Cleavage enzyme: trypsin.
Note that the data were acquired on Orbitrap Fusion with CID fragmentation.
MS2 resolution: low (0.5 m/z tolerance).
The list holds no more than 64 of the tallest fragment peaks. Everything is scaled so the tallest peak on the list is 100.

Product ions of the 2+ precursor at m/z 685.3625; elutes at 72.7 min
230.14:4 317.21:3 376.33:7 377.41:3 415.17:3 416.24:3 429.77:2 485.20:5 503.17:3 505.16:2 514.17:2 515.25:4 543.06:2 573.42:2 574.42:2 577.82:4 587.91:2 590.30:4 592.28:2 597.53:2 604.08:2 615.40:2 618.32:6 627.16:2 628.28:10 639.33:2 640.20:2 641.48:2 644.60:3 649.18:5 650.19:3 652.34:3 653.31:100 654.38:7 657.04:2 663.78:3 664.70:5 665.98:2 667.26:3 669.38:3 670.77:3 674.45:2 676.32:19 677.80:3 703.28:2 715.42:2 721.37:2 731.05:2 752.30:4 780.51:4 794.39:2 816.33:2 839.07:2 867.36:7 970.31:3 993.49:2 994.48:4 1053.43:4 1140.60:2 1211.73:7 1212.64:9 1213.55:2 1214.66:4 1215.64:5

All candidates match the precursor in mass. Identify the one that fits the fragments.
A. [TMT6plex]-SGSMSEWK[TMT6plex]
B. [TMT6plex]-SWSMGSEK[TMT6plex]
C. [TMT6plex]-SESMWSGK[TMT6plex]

B - [TMT6plex]-SWSMGSEK[TMT6plex]. Counting the matched b and y ions gives 5 for A, 12 for B and 5 for C.

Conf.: 99%
Peak assignments: parent-H2O^2 = 676.32, y1 = 376.33, y6 = 867.36, b2-H2O = 485.20, y7 = 1053.43, b7 = 994.48, y5 = 780.51, b3 = 590.30, b1 = 317.21, b2 = 503.17, y3 = 592.28, y2 = 505.16, b4-H2O = 703.28, b4 = 721.37